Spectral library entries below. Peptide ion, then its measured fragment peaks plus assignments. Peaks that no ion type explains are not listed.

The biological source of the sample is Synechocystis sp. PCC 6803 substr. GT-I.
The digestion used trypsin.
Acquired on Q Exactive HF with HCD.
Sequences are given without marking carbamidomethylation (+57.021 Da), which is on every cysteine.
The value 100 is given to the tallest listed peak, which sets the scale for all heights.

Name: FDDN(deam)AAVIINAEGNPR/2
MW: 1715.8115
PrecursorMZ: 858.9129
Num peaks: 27
120.0809 19 Imm-F
235.1076 6 a2
258.1085 9 internal N(deam)AA
263.1027 12 b2
272.1718 13 y2
302.0980 7 internal DN(deam)A
357.1765 6 internal N(deam)AAV
373.1353 6 internal DN(deam)AA
378.1294 15 b3
417.1255 5 internal DDN(deam)A
443.2360 14 y4
536.1980 6 a5
546.1830 4 b5-H2O
564.1935 10 b5
572.2781 8 y5
617.2179 5 b6-H2O
635.2308 12 b6
643.3155 11 y6
734.2978 7 b7
757.3585 37 y7
870.4427 59 y8
983.5266 100 y9
1082.5952 49 y10
1153.6323 59 y11
1224.6696 7 y12
1339.6965 6 y13
1454.7197 4 y14
Est. probability: 0.99

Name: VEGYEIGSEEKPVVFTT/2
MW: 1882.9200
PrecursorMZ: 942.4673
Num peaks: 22
136.0757 21 Imm-Y
193.0974 17 internal GY-CO
201.1236 36 a2
203.1028 22 y2-H2O
221.0928 20 internal GY
221.1133 41 y2
221.1283 19 internal FT-CO
229.1183 59 b2
249.1234 41 internal FT
286.1396 54 b3
296.1966 20 internal PVV
350.1345 38 internal EGY
421.2083 42 a4
449.2032 19 b4
479.1769 33 internal EGYE
578.2455 40 b5
1136.5845 17 y10
1193.6055 100 y11
1306.6899 43 y12
1417.6893 21 b13
1435.7281 27 y13
1516.7543 24 b14
Est. probability: 0.99

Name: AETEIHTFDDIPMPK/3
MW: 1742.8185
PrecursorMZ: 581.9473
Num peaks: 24
120.0810 8 Imm-F
129.1024 11 y1-H2O
147.1128 9 y1
173.0924 98 a2
201.0873 45 b2
226.1550 15 y2-H2O
231.0977 11 internal ET
244.1658 100 y2
251.1506 8 internal IH
375.2058 7 y3
472.2591 42 y4
481.2404 10 internal TEIH
585.3412 27 y5
591.7836 9 y10-H2O++
600.7904 19 y10++
648.3290 8 y11-H2O++
657.3323 9 y11++
700.3693 7 y6
763.3726 10 y13-H2O++
772.3767 25 y13++
815.3943 9 y7
962.4659 11 y8
1063.5116 21 y9
1200.5756 10 y10
Est. probability: 0.99